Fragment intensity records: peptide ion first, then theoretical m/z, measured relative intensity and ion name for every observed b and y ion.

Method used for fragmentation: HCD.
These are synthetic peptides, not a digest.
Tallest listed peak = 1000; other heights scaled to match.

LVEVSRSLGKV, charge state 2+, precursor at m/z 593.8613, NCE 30
118.086 <50> = y1
213.160 <700> = b2
246.181 <133> = y2
303.203 <150> = y3
342.202 <300> = b3
423.264 <67> = y8 2+
441.271 <33> = b4
442.764 <450> = b8 2+
487.785 <483> = y9 2+
528.303 <33> = b5
535.322 <83> = b10 2+
537.319 <417> = y10 2+
746.452 <283> = y7
845.520 <300> = y8
884.520 <300> = b8
941.541 <150> = b9
974.563 <1000> = y9
1069.636 <33> = b10
1073.631 <67> = y10

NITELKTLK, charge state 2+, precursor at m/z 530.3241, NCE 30
147.113 <880> = y1
260.197 <300> = y2
329.182 <50> = b3
361.245 <1000> = y3
416.761 <160> = y7 2+
457.271 <460> = b8 2+
473.303 <270> = y8 2+
602.424 <60> = y5
699.404 <350> = b6
731.466 <110> = y6
800.451 <340> = b7
832.514 <140> = y7
913.535 <100> = b8
945.598 <100> = y8

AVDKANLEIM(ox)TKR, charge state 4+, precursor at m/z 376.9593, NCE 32
171.113 <322> = b2
175.119 <1000> = y1
202.634 <36> = y3 2+
276.152 <214> = y4 2+
303.214 <214> = y2
332.694 <482> = y5 2+
397.215 <143> = y6 2+
404.262 <768> = y3
407.232 <268> = y10 3+
414.235 <54> = b4
445.575 <357> = y11 3+
453.758 <322> = y7 2+
477.766 <18> = b9 2+
478.598 <464> = y12 3+
485.272 <54> = b5
510.779 <303> = y8 2+
546.298 <411> = y9 2+
551.297 <714> = y4
599.315 <36> = b6
610.345 <161> = y10 2+
664.381 <464> = y5
667.858 <125> = y11 2+
712.399 <36> = b7
793.424 <322> = y6
906.508 <89> = y7
1020.551 <36> = y8
1091.588 <36> = y9

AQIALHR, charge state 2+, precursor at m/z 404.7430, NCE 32
175.119 <810> = y1
200.103 <650> = b2
248.653 <40> = y4 2+
305.195 <30> = y5 2+
312.178 <180> = y2
313.187 <70> = b3
425.262 <230> = y3
496.299 <870> = y4
497.308 <160> = b5
609.383 <1000> = y5